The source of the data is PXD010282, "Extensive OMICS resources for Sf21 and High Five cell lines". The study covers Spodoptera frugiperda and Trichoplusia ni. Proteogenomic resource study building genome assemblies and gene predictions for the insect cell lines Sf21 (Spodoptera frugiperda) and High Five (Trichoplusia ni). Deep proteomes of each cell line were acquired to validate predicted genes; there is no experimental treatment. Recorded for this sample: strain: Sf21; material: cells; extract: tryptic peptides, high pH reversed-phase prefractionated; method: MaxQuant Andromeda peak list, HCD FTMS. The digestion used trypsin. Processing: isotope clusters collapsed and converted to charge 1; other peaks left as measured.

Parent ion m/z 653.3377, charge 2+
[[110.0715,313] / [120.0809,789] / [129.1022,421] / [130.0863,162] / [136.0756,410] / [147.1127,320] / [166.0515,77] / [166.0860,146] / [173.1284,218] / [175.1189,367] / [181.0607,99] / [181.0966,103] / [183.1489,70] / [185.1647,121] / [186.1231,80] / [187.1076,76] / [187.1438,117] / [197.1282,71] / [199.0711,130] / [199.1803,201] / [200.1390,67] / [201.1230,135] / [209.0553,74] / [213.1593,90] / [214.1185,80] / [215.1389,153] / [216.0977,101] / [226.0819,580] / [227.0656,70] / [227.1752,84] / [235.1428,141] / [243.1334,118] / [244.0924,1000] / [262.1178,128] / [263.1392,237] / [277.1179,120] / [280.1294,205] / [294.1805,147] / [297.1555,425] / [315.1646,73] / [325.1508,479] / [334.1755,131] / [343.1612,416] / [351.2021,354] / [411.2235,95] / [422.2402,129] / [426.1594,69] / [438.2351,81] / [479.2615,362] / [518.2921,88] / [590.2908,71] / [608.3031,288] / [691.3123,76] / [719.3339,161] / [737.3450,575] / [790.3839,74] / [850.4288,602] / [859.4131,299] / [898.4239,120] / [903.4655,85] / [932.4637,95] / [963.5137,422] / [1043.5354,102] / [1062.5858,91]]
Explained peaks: 244.0924 [b2]; 120.0809 [imm F]; 850.4288 [y8]; 226.0819 [b2-H2O]; 737.3450 [y7]; 325.1508 [b3-H2O]; 963.5137 [y9]; 129.1022 [y1-H2O]; 343.1612 [b3]; 479.2615 [y5]; 351.2021 [y3]; 147.1127 [y1]; 608.3031 [y6]; 199.1803 [int(LI-CO)]; 130.0863 [y1-NH3]; 719.3339 [y7-H2O]; 215.1389 [int(IE-CO)]; 294.1805 [y2]; 334.1755 [y3-NH3]; 422.2402 [y4]; 185.1647 [int(VL-CO)]; 243.1334 [int(IE)]; 216.0977 [a2]; 1062.5858 [y10]; 213.1593 [int(VL)]; 227.1752 [int(LI)]; 438.2351 [b4-H2O]; 214.1185 [int(NV)]; 186.1231 [int(NV-CO)]; 315.1646 [a3]; 590.2908 [y6-H2O]; 227.0656 [b2-NH3]
Likeliest peptide: ENVLIEEGAGFK
Certainty: 99%
Theoretical neutral mass: 1304.6612 Da; Measured neutral mass: 1304.661 Da; Order taken from the database: E1-N2